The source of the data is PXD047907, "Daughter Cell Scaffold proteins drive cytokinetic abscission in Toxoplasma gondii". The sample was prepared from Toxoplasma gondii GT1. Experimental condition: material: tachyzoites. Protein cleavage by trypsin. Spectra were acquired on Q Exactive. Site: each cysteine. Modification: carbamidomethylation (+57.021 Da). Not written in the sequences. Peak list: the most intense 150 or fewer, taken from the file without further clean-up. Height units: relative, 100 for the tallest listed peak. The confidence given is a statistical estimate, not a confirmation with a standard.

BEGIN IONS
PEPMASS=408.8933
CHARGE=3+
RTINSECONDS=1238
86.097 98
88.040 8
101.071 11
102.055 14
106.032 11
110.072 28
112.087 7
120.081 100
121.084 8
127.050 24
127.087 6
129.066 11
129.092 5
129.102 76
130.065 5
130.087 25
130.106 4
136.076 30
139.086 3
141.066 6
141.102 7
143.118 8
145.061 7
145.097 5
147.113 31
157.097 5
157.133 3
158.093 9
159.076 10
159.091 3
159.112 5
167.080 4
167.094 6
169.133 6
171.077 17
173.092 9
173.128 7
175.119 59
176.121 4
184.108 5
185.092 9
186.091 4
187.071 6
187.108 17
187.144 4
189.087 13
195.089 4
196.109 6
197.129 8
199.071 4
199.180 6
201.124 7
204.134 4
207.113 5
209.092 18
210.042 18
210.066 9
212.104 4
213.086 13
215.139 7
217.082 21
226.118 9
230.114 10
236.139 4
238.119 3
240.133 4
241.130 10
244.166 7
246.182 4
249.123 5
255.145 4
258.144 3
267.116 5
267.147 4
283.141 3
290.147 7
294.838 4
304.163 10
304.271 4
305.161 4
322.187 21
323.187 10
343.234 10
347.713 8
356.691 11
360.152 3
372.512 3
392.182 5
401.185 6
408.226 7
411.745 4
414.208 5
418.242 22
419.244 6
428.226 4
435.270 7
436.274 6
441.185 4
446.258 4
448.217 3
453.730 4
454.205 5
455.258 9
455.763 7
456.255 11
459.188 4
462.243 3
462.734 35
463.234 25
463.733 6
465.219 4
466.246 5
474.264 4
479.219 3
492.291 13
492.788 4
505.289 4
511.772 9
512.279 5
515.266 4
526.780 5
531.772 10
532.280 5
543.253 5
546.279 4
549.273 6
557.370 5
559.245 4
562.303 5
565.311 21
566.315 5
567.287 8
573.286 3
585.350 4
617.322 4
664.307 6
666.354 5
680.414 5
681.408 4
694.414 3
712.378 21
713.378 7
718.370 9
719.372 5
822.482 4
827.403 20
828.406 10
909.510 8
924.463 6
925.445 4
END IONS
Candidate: TDVSGAHTLPVK (confidence 99%)
PTMs: none
Monoisotopic mass: 1223.6510 Da
Error: +5.8 ppm
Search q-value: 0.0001
Protein: TFIIS N-terminal domain-containing protein (TGGT1_269710, S7V450)
Position in protein: 268-279
Organism: Toxoplasma gondii
Peak assignments:
  86.10 L/I immonium
  88.04 D immonium
  110.07 H immonium
  129.10 y1-H2O+
  130.09 y1-NH3+
  130.11 y1-H2O+ M+1
  147.11 y1+
  189.09 a2+
  199.07 b2-H2O+
  217.08 b2+
  246.18 y2+
  343.23 y3+
  347.71 y6++
  411.75 y8++
  446.26 y9-H2O++
  455.26 y9++
  455.76 y9++ M+1
  557.37 y5+
  562.30 y11++
  694.41 y6+
  822.48 y8+
  909.51 y9+